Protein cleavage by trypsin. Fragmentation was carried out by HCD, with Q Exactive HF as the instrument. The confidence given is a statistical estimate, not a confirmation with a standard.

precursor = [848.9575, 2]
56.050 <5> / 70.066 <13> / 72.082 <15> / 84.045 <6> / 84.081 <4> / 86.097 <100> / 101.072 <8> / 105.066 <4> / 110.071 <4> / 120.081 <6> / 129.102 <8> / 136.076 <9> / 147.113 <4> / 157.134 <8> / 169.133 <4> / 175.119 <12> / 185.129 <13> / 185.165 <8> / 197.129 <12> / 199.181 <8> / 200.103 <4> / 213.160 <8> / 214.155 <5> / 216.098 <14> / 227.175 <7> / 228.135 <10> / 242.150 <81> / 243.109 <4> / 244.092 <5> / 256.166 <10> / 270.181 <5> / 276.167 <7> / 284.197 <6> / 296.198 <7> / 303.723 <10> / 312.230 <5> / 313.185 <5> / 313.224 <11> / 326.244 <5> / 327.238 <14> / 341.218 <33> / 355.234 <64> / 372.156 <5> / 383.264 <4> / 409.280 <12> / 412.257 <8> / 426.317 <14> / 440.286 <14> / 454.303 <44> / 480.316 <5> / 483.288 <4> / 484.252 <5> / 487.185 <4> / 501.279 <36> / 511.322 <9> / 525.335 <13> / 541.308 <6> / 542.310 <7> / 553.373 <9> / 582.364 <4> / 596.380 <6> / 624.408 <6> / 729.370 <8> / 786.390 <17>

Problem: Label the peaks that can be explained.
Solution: 175.119: y1 +R | 276.167: y2 +T | 501.279: y4 +PQ | 729.370: y6 +PM | 786.390: y7 +G | 242.150: b3 +GAI | 355.234: b4 +L | 454.303: b5 +V | 553.373: b6 +V | 624.408: b7 +A | 484.252: y4-NH3 | 101.072: a2 | 214.155: a3 | 327.238: a4 | 157.134: int(AI-CO) | 185.129: int(AI) | 185.165: int(LV-CO) | 199.181: int(IL-CO) | 213.160: int(LV) | 227.175: int(IL) | 270.181: int(VVA) | 312.230: int(LVV) | 326.244: int(ILV) | 341.218: int(VVAA) | 383.264: int(LVVA) | 70.066: P immonium | 72.082: V immonium | 84.045: Q-NH3 immonium | 86.097: L/I immonium

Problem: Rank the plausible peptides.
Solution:
1. GAILVVAATDGPMPQTR: 0.99